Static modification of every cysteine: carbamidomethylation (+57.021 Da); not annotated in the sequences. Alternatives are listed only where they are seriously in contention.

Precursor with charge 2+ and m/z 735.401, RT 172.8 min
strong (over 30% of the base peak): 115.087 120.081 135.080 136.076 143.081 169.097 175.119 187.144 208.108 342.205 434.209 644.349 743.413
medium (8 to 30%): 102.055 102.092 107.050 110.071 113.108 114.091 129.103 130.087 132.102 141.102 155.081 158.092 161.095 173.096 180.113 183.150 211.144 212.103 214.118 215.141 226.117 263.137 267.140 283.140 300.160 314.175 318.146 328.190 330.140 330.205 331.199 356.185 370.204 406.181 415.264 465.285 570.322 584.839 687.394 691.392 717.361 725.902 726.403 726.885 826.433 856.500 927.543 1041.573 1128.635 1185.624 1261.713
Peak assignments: a2 at 115.087, b2 at 143.081, y1-NH3 at 158.092, y1 at 175.119, b3 at 214.118, b4-H2O at 267.140, internal-AGSN at 330.140, y6 at 644.349, prec-H2O++ at 726.403, prec-NH3++ at 726.885, y7 at 743.413, b10 at 826.433, y8 at 856.500, y9 at 927.543, y10 at 1041.573, y12 at 1185.624
Ranked matches:
  AAAAGSNALVAAQQAR (very high)
Molecular formula: C60H104N22O21
Calculated mass: 1468.7746 Da
Backbone bonds with an ion: 9 of 15
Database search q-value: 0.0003
Termini: one end was not made by the enzyme
Residues the ladder does not order: G5-S6, A11-A15

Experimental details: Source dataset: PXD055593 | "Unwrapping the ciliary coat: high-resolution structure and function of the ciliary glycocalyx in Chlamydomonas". The sample under study is from Chlamydomonas reinhardtii. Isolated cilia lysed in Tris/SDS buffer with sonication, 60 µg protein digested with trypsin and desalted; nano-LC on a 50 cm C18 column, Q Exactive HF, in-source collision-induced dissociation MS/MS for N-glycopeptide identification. Sample details: strain: M32; genotype: wild type; material: isolated cilia. Enzyme used for proteolysis: trypsin. Measured on Q Exactive HF (HCD).